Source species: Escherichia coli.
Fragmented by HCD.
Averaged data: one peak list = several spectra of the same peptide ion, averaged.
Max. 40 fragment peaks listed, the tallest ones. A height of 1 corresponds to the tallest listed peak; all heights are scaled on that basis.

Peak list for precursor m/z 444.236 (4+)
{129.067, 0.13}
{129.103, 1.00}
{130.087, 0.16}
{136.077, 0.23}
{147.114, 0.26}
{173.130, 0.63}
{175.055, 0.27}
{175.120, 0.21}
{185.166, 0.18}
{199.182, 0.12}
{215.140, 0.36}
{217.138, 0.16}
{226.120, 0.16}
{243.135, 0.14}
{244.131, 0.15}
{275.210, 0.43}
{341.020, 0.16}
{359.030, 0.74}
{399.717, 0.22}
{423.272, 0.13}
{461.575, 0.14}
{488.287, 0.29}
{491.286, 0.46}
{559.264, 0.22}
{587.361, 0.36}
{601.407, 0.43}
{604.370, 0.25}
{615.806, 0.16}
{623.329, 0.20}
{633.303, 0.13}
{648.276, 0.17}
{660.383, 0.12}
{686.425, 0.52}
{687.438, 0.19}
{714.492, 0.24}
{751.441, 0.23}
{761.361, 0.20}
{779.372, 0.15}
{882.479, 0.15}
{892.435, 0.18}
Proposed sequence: IEQGDHVIMFLTDKK
Certainty: 99%
Molecular formula: C79H128N20O24S
Bonds covered: 8 of 14
Source protein: Trk system potassium uptake protein TrkA (trkA, P0AGI8)
Peak labels:
y1-H2O+	129.10
y1-NH3+	130.09
y1+	147.11
a2+	215.14
b2+	243.14
y2+	275.21
y4+	491.29
y5+	604.37
y6+	751.44
b7-H2O+	761.36
b7+	779.37
y7+	882.48